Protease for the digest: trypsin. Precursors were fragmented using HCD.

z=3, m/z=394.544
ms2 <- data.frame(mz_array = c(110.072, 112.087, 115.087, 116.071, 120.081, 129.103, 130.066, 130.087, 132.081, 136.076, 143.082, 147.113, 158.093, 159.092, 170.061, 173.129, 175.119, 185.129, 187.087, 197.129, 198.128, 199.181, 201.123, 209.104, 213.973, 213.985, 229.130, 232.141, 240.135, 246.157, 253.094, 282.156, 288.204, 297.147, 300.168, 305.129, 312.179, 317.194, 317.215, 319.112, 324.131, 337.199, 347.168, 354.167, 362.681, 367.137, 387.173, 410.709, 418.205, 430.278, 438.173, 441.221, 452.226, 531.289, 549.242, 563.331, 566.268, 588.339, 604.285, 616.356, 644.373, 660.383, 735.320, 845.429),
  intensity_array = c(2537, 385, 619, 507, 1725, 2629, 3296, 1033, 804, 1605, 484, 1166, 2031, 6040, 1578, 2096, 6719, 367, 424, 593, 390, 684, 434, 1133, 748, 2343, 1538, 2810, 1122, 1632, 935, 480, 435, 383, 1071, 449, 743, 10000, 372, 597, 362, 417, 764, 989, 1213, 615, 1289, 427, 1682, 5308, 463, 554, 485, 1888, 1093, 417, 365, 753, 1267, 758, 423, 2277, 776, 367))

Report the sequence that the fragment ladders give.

Precursor: m/z 394.544; charge: 3+; neutral mass: 1180.610 Da.

The y series goes from the C-terminus, and its starting value is water plus a proton (19.018):
y1 175.119: +156.101 = R
y2 246.157: +71.038 = A
y3 317.194: +71.037 = A
y4 430.278: +113.084 = L/I
y5 616.356: +186.078 = W
y7 845.429: +229.073 = maybe D + N; order not shown
Subtract the last y ion from the whole peptide (MH+): 336.19 = a gap, not read here

b series, reading in from the N-terminus, initial value a proton (1.007):
b ion 337.199: +336.192 = a gap, not read here
b ion 452.226: +115.027 = D
b ion 566.268: +114.042 = N

The steps fix [336.192]DNWLAAR, where a mass stands for residues that they leave open. L is written for L/I.

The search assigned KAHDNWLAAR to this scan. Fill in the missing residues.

KAH weighs 336.191, for the gap of 336.192.
The whole peptide comes to 1180.610 Da, against 1180.610 measured.

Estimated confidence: 99%
Fragment annotation: y1 +R at 175.119, y2 +A at 246.157, y3 +A at 317.194, y4 +L at 430.278, y5 +W at 616.356, y7 +DN at 845.429, b3 +KAH at 337.199, b4 +D at 452.226, b5 +N at 566.268, y1-NH3 at 158.093, y2-NH3 at 229.130, y3-NH3 at 300.168, b5-NH3 at 549.242, b6-NH3 at 735.320, int AA-CO at 115.087, int AA at 143.082, int LA at 185.129, int AH at 209.104, int HD at 253.094, int AHD at 324.131, int HDN at 367.137, int AHDN at 438.173, immonium H at 110.072, immonium R-NH3 at 112.087, immonium W at 159.092